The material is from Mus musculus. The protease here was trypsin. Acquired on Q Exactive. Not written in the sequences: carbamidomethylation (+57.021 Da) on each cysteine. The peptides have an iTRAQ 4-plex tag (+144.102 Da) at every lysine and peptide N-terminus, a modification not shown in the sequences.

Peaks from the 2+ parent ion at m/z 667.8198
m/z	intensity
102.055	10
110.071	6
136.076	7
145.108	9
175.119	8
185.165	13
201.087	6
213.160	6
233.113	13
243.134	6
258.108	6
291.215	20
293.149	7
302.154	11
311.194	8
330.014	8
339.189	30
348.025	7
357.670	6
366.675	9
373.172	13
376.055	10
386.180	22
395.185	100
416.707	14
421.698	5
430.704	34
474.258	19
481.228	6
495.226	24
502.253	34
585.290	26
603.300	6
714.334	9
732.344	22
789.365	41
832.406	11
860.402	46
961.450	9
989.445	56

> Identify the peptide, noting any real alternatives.
GHYTEGAELVD (99%)

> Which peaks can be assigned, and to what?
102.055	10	imm E
110.071	6	imm H
136.076	7	imm Y
145.108	9	intact tag
175.119	8	?
185.165	13	internal-LV-CO
201.087	6	internal-AE
213.160	6	internal-LV
233.113	13	y2
243.134	6	internal-EL
258.108	6	internal-EGA
291.215	20	?
293.149	7	?
302.154	11	?
311.194	8	a2
330.014	8	?
339.189	30	b2
348.025	7	?
357.670	6	b5-H2O^2+
366.675	9	b5^2+
373.172	13	?
376.055	10	?
386.180	22	b6-H2O^2+
395.185	100	b6^2+
416.707	14	?
421.698	5	b7-H2O^2+
430.704	34	b7^2+
474.258	19	a3
481.228	6	?
495.226	24	b8^2+
502.253	34	b3
585.290	26	b4-H2O
603.300	6	b4
714.334	9	b5-H2O
732.344	22	b5
789.365	41	b6
832.406	11	a7
860.402	46	b7
961.450	9	a8
989.445	56	b8

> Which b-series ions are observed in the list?
b2, b3, b4, b5, b6, b7 and b8.

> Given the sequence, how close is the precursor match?
Taking 667.8209 as the calculated m/z, the error equals -1.6 ppm.

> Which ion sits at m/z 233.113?
What appears at m/z 233.113 is y2, namely the last 2 residues (VD), charge 1+.